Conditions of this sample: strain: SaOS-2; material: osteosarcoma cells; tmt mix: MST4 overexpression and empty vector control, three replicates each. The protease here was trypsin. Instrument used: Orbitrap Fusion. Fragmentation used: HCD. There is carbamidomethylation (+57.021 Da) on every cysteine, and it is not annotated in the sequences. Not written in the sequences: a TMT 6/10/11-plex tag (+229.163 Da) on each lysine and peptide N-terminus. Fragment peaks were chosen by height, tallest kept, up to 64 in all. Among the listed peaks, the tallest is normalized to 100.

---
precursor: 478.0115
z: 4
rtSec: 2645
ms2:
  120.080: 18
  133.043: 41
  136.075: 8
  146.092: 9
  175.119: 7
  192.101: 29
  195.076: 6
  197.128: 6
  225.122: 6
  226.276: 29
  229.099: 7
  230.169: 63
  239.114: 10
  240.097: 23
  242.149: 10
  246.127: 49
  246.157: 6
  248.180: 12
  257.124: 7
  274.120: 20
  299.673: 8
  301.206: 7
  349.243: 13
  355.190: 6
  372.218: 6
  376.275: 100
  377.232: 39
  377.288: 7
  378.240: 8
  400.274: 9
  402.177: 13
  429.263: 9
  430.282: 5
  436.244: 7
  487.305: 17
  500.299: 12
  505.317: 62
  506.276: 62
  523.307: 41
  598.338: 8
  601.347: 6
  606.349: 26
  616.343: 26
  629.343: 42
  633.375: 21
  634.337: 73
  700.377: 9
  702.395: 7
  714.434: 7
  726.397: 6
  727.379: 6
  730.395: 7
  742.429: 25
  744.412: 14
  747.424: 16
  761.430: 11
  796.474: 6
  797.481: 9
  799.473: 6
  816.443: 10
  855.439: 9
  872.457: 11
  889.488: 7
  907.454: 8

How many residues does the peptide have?
Number of residues: 11.

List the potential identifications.
#1 FEQLCLQQQEK	0.99

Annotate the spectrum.
376.275	y1
505.317	y2
633.375	y3
761.430	y4
889.488	y5
377.232	b1
506.276	b2
634.337	b3
747.424	b4
907.454	b5
487.305	y2-H2O
616.343	y3-NH3
744.412	y4-NH3
372.218	y4-H2O^2+
872.457	y5-NH3
436.244	y5-H2O^2+
629.343	y8-H2O^2+
730.395	b4-NH3
349.243	a1
606.349	a3
242.149	int. QL
246.127	int. LC-CO
257.124	int. QQ
274.120	int. LC
402.177	int. QLC
120.080	immonium F
133.043	immonium C(cam)
230.169	intact tag

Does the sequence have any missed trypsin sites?
No.

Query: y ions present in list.
y1, y2, y3, y4 and y5.

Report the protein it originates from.
Microtubule-actin cross-linking factor 1, isoforms 1/2/3/4/5 (MACF1, Q9UPN3), residues 4202 to 4212.